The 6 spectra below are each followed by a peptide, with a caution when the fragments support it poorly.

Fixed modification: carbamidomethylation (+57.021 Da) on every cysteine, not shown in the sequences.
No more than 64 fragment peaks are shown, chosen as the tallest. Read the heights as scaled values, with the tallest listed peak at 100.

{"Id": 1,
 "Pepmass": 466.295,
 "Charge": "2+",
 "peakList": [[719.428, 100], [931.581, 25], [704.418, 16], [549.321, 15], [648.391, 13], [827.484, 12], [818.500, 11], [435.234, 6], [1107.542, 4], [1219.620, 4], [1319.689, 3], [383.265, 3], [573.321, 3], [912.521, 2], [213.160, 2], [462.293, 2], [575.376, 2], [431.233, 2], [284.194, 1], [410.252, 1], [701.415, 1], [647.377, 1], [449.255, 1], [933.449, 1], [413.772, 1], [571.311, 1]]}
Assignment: VIAVK(hib)TSK
Confidence: 35%
Lower-ranked matches: VIAVKTSK(hib) 5%
Identified fragments under the best match: b2 213.160, b3 284.194, b4 383.265, y4 549.321, y5 648.391, y6-H2O 701.415, y6 719.428, prec 931.581

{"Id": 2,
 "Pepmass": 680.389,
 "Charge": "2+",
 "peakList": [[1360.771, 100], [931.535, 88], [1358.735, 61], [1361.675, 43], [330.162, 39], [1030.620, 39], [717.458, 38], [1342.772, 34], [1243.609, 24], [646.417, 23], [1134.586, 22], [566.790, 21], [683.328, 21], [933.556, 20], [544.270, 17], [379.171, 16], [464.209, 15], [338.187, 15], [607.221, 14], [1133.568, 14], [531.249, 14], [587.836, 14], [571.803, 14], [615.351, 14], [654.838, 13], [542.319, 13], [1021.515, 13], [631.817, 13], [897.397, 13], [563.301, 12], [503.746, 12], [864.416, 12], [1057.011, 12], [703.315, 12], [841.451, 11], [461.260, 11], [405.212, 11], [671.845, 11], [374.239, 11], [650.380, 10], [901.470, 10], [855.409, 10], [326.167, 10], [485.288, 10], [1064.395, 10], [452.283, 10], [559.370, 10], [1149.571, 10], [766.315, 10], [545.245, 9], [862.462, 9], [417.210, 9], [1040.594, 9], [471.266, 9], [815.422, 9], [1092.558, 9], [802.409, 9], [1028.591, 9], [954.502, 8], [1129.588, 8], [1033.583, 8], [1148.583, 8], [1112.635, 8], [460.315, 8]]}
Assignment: DK(hib)VDVASVIVTK
Confidence: 90%
Lower-ranked matches: none close
Monoisotopic mass: 1358.7657 Da | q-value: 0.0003 | Residues whose order the peaks leave open: D1-K2, S7-V8, I9-V10, T11-K12
Identified fragments: b2 330.162, y4 460.315, b4 544.270, y6 646.417, y7 717.458, y9 931.535, y10 1030.620, b10 1112.635

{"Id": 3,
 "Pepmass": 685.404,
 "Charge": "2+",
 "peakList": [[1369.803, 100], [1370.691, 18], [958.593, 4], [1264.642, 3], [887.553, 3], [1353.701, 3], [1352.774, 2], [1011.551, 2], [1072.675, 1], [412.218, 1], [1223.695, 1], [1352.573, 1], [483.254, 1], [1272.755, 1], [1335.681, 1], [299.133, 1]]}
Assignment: PSNLAK(lac)NTILVK
Confidence: 40%
Lower-ranked matches: none close
Identified fragments: b3 299.133, b4 412.218, b5 483.254, y7 887.553, y8 958.593, b9 1011.551, b11 1223.695, y11 1272.755, prec 1369.803

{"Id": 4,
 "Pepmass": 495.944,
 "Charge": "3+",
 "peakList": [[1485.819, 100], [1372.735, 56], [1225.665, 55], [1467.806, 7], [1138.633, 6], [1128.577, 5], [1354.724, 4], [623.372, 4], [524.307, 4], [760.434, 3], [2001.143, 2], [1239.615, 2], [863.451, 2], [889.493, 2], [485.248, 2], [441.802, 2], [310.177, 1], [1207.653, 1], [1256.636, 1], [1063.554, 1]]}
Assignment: IFSHLQHVK(hib)YK
Confidence: 90%
Lower-ranked matches: none close
Monoisotopic mass: 1484.8140 Da | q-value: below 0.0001 | Residues whose order the peaks leave open: L5-Q6, Y10-K11
Identified fragments: y2 310.177, b4 485.248, y3 524.307, y4 623.372, y5 760.434, b7 863.451, y8 1138.633, y9-H2O 1207.653, y9 1225.665, y10-H2O 1354.724, y10 1372.735, prec 1485.819

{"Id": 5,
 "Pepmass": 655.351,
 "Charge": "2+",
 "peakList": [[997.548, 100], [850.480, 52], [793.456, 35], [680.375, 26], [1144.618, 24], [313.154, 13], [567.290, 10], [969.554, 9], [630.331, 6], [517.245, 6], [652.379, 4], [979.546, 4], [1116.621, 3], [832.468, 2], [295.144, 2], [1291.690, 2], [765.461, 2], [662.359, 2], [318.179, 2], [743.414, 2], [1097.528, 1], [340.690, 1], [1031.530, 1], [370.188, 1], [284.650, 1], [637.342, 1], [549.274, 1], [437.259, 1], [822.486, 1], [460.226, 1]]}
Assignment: HTGGK(hib)ILGFFF
Confidence: 90%
Lower-ranked matches: none close
Monoisotopic mass: 1308.6867 Da | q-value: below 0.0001 | Residues whose order the peaks leave open: H1-K5
Identified fragments: y2-H2O 295.144, y2 313.154, LGF internal 318.179, b6^2 340.690, y3 460.226, y4 517.245, b5-H2O 549.274, b5 567.290, y5 630.331, a6 652.379, b6-H2O 662.359, b6 680.375, y6 743.414, a7 765.461, b7 793.456, a8 822.486, b8-H2O 832.468, b8 850.480, a9 969.554, b9-H2O 979.546, b9 997.548, a10 1116.621, b10 1144.618

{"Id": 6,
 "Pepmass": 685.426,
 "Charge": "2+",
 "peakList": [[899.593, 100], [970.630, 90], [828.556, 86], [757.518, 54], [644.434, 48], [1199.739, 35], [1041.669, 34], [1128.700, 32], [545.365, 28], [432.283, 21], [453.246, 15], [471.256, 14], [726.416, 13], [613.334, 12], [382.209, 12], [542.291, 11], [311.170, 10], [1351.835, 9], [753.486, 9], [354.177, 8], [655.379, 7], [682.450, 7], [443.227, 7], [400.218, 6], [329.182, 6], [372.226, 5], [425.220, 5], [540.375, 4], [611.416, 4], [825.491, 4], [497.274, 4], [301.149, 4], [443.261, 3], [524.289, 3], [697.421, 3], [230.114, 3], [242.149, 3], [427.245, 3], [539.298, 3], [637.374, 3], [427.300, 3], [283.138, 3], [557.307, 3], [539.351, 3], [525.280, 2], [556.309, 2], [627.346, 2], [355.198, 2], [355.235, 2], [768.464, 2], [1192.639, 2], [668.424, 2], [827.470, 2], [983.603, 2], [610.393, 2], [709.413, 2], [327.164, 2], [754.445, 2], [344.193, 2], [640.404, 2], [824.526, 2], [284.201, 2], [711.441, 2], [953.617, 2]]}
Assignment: AVASAAAALVLK(hib)AK
Confidence: 90%
Lower-ranked matches: none close
Monoisotopic mass: 1368.8341 Da | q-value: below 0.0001 | Residues whose order the peaks leave open: A1-V2, K12-K14
Identified fragments: ASA internal 230.114, b3 242.149, ASAA internal 301.149, b4-H2O 311.170, b4 329.182, AALV internal 355.235, a5 372.226, b5-H2O 382.209, b5 400.218, y3 432.283, a6 443.261, b6-H2O 453.246, b6 471.256, LVLK(hib) internal 540.375, b7 542.291, y4 545.365, b8 613.334, y5 644.434, b9 726.416, y6 757.518, b10 825.491, y7 828.556, y8 899.593, y9 970.630, y10 1041.669, y11 1128.700, y12 1199.739

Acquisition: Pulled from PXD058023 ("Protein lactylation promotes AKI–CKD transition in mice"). Species: Mus musculus. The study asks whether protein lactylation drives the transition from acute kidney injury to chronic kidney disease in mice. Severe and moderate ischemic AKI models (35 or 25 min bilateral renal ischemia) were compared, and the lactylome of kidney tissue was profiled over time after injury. enzyme=trypsin. Note that the instrument was timsTOF Pro. Fragments with a clear isotope pattern were recalculated as singly charged ions.